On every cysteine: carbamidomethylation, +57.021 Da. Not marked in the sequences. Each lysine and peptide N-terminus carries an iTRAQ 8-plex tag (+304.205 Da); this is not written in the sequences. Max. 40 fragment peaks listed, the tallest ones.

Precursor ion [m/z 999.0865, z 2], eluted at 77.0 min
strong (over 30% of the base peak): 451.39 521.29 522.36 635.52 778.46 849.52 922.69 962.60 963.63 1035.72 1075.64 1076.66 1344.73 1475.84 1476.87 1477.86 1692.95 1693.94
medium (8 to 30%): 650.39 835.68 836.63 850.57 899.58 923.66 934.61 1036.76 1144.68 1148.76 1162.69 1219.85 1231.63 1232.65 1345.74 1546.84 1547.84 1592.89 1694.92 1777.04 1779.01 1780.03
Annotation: 451.39 y1 +K, 635.52 y3 +LA, 835.68 y5 +SI, 922.69 y6 +S, 1035.72 y7 +L, 1148.76 y8 +L, 1219.85 y9 +A, 1476.87 y11 +EQ, 521.29 b2 +TD, 650.39 b3 +E, 778.46 b4 +Q, 849.52 b5 +A, 962.60 b6 +L, 1075.64 b7 +L, 1162.69 b8 +S, 1475.84 b11 +SIL, 1546.84 b12 +A, 1144.68 b8-H2O, 1231.63 b9-H2O, 1344.73 b10-H2O, 934.61 a6, 850.57 b5 iso1, 923.66 y6 iso1, 963.63 b6 iso1, 1036.76 y7 iso1, 1076.66 b7 iso1, 1477.86 y11 iso1, 1547.84 b12 iso1
Potential peptides:
1) TDEQALLSSILAK (0.99)
Modifications: only the fixed ones
Theoretical neutral mass: 1996.1666 Da
Precursor mass error: -4.1 ppm
Backbone bonds with an ion: 10 of 12
Measured neutral mass: 1996.158 Da
Residues whose order the peaks leave open: T1-D2, S9-I10

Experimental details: Sample from Rattus rattus. Sample details: material: INS-1E insulinoma cells; strain: INS-1E. Proteolysis was carried out with trypsin. Mass spectrometer: LTQ Orbitrap Velos. Fragmentation method: CID. Expect fragment mass errors of up to 0.5 m/z.